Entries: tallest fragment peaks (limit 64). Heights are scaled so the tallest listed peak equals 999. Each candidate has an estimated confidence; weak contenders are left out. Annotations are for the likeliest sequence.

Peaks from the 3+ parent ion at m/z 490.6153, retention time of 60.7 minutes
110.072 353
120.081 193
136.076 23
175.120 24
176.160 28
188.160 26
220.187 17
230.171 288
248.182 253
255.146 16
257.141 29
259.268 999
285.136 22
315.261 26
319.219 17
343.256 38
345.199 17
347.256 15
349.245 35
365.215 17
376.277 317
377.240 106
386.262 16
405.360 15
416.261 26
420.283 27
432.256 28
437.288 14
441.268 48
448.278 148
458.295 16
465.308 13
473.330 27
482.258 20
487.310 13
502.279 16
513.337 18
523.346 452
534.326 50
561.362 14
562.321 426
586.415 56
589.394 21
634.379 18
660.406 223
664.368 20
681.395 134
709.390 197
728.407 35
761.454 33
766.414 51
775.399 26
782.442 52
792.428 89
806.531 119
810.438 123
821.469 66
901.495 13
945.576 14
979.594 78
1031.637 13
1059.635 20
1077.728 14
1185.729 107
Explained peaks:
- 376.28: y1 +K[TMT6plex]
- 523.35: y2 +F
- 660.41: y3 +H
- 761.45: y4 +T
- 377.24: b1 +[TMT6plex]-F
- 448.28: b2 +A
- 562.32: b3 +N
- 709.39: b4 +F
- 810.44: b5 +T
- 792.43: b5-H2O
- 349.25: a1
- 420.28: a2
- 534.33: a3
- 681.40: a4
- 782.44: a5
- 257.14: internal HF-CO
- 285.14: internal HF
- 110.07: imm(H)
- 120.08: imm(F)
- 230.17: cleaved tag
Possible sequences:
- [TMT6plex]-FANFTHFK[TMT6plex], almost certain
Modified residues: a TMT 6/10/11-plex tag on the N-terminus and a TMT 6/10/11-plex tag on K8
Calculated monoisotopic mass: 1468.8233 Da
Intensity explained: 57%
Bonds covered: 7 of 7
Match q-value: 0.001
Observed mass: 1468.824 Da
Termini: one end was not made by the enzyme
Order not fixed by the main ion series: none

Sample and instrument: Organism(s): Bacillus subtilis PY79. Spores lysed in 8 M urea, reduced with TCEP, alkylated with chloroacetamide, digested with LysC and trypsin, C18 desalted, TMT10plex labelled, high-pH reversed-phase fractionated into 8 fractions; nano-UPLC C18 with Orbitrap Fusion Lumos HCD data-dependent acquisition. Sample details: strain: PY79; material: mature spores; extract: high pH reversed-phase peptide fraction; fraction: 8. Proteins were cut into peptides with trypsin.